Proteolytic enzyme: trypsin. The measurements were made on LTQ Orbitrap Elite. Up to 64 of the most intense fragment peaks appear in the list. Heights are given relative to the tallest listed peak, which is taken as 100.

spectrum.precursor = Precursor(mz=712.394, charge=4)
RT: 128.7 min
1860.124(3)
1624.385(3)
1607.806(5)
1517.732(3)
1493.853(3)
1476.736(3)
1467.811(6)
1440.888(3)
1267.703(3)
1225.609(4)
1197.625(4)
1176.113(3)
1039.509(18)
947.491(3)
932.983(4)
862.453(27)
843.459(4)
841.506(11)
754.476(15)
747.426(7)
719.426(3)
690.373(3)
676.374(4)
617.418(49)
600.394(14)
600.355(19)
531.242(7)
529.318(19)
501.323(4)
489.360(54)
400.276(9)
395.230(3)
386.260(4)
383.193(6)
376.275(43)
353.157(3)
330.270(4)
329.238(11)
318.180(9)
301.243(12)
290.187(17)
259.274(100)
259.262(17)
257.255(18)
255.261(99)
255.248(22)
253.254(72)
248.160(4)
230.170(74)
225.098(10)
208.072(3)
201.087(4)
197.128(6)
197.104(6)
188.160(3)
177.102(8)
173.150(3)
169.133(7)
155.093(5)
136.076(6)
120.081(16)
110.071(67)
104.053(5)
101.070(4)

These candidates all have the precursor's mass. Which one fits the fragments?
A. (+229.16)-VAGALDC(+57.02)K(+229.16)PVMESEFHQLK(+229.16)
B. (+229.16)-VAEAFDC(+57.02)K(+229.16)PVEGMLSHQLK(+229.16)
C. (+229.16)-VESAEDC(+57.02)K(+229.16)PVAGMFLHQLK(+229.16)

B, i.e. (+229.16)-VAEAFDC(+57.02)K(+229.16)PVEGMLSHQLK(+229.16). Matches (b and y ions) = 6 for A, 13 for B and 5 for C.

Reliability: almost certain, 99%
Explained peaks: {"376.28": "y1", "489.36": "y2", "617.42": "y3", "754.48": "y4", "841.51": "y5", "1467.81": "y11", "329.24": "b1", "400.28": "b2", "529.32": "b3", "600.36": "b4", "747.43": "b5", "862.45": "b6", "690.37": "b8 2+", "600.39": "y3-NH3", "301.24": "a1", "501.32": "a3", "719.43": "a5", "353.16": "int. SHQ", "383.19": "int. PVEG", "101.07": "immonium Q", "104.05": "immonium M", "110.07": "immonium H", "120.08": "immonium F", "230.17": "cleaved tag"}